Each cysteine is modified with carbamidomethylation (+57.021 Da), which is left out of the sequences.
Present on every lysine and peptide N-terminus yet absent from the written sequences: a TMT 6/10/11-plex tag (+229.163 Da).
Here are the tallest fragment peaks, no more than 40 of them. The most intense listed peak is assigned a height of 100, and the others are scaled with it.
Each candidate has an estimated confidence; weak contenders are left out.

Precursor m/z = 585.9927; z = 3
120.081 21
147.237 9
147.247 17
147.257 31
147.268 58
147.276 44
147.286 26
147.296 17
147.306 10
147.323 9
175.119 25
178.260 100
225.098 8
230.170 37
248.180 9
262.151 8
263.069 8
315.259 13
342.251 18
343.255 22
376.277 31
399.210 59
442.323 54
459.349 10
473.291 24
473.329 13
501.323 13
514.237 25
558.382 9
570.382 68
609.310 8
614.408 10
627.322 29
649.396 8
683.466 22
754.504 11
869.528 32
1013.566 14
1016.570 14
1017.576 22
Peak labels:
175.119,y1
262.151,y2
399.210,y3
514.237,y4
627.322,y5
343.255,b1
442.323,b2
570.382,b3
683.466,b4
754.504,b5
869.528,b6
1016.570,b7
609.310,y5-H2O
315.259,a1
225.098,int HS
263.069,int DM[Oxidation]
230.170,whole tag
ID: LVQLADM[Oxidation]LLN[Deamidated]HSR
Posterior probability: 99%
Error: +0.6 ppm
Matched intensity: 46%

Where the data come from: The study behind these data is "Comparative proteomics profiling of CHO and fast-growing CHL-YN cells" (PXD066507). The biological material was derived from Cricetulus griseus. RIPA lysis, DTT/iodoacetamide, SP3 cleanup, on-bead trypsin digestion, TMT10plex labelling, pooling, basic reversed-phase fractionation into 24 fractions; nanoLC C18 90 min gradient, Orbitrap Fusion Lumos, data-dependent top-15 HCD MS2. Cleavage enzyme: trypsin. Peptides were fragmented with HCD and the spectra were recorded on Orbitrap Fusion Lumos.